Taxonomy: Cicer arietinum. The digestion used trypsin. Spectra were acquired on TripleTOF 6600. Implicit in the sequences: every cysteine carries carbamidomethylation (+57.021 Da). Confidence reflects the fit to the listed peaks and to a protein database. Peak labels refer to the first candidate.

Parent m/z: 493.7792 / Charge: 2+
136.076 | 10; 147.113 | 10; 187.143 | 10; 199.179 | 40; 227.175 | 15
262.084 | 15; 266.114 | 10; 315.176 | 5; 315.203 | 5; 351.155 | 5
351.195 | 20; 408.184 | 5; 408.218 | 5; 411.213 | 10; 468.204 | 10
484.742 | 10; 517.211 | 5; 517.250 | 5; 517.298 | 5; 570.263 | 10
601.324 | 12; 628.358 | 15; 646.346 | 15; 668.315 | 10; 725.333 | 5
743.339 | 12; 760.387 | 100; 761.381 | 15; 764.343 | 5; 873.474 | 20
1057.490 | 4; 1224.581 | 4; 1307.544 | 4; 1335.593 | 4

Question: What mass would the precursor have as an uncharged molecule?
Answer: 985.544 Da, where the mass equals 2 times (m/z − 1.00728).

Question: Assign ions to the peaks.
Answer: 147.113 y1 +K, 517.298 y4 +QLE, 646.346 y5 +E, 760.387 y6 +N, 873.474 y7 +I, 227.175 b2 +II, 199.179 a2

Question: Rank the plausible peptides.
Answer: IINEQLEK (almost certain, 98%)

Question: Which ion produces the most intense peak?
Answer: m/z 760.387: y6, the last 6 residues (NEQLEK), charge 1+.

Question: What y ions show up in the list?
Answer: y1, y4, y5, y6 and y7.